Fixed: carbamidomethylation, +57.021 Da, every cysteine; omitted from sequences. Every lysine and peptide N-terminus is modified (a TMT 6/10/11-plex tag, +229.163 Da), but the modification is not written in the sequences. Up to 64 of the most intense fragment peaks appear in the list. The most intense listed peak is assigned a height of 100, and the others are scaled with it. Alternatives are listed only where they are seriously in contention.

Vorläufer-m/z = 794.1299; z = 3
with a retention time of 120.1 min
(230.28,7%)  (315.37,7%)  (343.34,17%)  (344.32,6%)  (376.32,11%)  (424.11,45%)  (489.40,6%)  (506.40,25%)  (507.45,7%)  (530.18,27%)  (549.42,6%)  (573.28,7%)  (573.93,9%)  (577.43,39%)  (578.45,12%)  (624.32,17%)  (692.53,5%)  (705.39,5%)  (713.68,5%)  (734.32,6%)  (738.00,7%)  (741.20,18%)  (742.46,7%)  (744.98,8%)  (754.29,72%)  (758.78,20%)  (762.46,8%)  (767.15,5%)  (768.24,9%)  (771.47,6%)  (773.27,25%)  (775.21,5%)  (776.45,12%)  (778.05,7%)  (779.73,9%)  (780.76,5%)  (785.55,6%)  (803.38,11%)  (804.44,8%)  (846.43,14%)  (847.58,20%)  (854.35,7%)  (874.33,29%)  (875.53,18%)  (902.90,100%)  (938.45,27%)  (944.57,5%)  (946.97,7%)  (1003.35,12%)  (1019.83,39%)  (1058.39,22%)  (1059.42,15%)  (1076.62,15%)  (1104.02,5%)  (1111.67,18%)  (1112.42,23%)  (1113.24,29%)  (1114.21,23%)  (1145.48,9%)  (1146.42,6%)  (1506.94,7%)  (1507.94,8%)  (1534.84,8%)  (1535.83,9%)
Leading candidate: IYAPEAPYTSPDKLK
Match probability: 0.99
Calculated mass: 2379.3658 Da
Matched intensity: 63%
Cleavages seen: 13 of 14
Protein: Sister chromatid cohesion protein PDS5 homolog B (PDS5B, Q9NTI5)
Taxon: Homo sapiens
Order taken from the database: P11-D12
Peak labels:
* 315.37 = a1
* 343.34 = b1
* 376.32 = y1
* 424.11 = y3++
* 489.40 = y2
* 506.40 = b2
* 507.45 = b2 isotope
* 530.18 = y5++
* 549.42 = a3
* 573.28 = y6++
* 577.43 = b3
* 578.45 = b3 isotope
* 624.32 = y7++
* 705.39 = y8++
* 744.98 = y9-H2O++
* 754.29 = y9++
* 758.78 = b12-H2O++
* 768.24 = b12++
* 785.55 = b5-H2O
* 803.38 = b5
* 846.43 = y3 or a6
* 854.35 = y11++
* 874.33 = b6
* 875.53 = b6 isotope
* 902.90 = y12++
* 944.57 = y4-NH3
* 1003.35 = b14++
* 1019.83 = y14++
* 1145.48 = y6
* 1146.42 = y6 isotope
* 1506.94 = y9
* 1507.94 = y9 isotope
* 1534.84 = b12
* 1535.83 = b12 isotope

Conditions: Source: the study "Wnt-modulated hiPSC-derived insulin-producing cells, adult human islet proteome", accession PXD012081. Source organism: Homo sapiens. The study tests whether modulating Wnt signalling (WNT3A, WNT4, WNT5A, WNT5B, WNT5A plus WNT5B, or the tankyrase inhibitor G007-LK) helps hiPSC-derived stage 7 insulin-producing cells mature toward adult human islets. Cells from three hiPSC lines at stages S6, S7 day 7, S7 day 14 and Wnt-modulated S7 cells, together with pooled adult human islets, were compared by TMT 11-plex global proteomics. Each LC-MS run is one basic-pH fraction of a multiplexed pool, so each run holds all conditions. Conditions of this sample: run type: fraction series; material: hiPSC-derived pancreatic endocrine cells and adult pancreatic islets (mixed in TMT pool); extract: basic pH reversed-phase peptide fraction. The protease here was trypsin. Fragmentation: CID; instrument: Orbitrap Fusion. Fragment masses are of low resolution, good to about 0.5 m/z.